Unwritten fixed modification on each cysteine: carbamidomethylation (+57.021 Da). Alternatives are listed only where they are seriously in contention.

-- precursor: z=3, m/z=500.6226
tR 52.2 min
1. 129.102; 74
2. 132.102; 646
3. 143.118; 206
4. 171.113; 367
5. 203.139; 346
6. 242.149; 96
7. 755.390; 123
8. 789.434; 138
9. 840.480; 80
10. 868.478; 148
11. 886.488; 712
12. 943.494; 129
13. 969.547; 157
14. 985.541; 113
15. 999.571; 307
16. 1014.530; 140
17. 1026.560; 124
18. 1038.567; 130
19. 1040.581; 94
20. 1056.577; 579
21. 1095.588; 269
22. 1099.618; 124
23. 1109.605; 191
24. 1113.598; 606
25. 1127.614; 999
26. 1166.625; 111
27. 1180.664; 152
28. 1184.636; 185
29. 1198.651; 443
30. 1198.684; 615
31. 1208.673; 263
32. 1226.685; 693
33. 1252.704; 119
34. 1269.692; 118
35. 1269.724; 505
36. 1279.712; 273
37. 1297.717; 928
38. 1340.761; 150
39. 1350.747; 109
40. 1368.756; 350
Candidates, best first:
- VAASKERNGLSLAAL [0.99]
Mods: none; Formula: C64H114N20O21; Theoretical neutral mass: 1498.8467 Da; Error: -0.5 ppm; Bonds covered: 7 of 14; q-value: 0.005; Protein match: Histone H1.5 (H1-5, P16401); Taxon: Homo sapiens; Observed mass: 1498.846 Da; Order taken from the database: V1-A2, S4-L10
Peak identities: 132.102 -> y1+ | 203.139 -> y2+ | 171.113 -> b2+ | 242.149 -> b3+ | 1026.560 -> b10+ | 1113.598 -> b11+ | 1226.685 -> b12+ | 1297.717 -> b13+ | 1368.756 -> b14+ | 1095.588 -> b11-H2O+ | 1208.673 -> b12-H2O+ | 1279.712 -> b13-H2O+ | 1350.747 -> b14-H2O+ | 143.118 -> a2+ | 1198.684 -> a12+ | 1269.724 -> a13+ | 1340.761 -> a14+

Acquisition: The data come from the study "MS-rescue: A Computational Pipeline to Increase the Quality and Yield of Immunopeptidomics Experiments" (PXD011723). Sample species: Homo sapiens. Immunopeptidomics of the Jurkat T-cell leukemia line, in which HLA class I peptides were isolated after cell lysis with different detergents at concentrations above or below their critical micelle concentration. The data serve to test a computational pipeline that refines peptide-spectrum assignment using the HLA allele binding specificities of the cell line. The sample: strain: Jurkat; material: cells; health: T-cell acute lymphoblastic leukemia; treatment: lysis with sodium deoxycholate; dose: 0.25% (w/v); extract: HLA class I immunoprecipitation (W6/32); fraction: pooled even fractions. Digestion enzyme: none used. Data acquired on Orbitrap Fusion Lumos.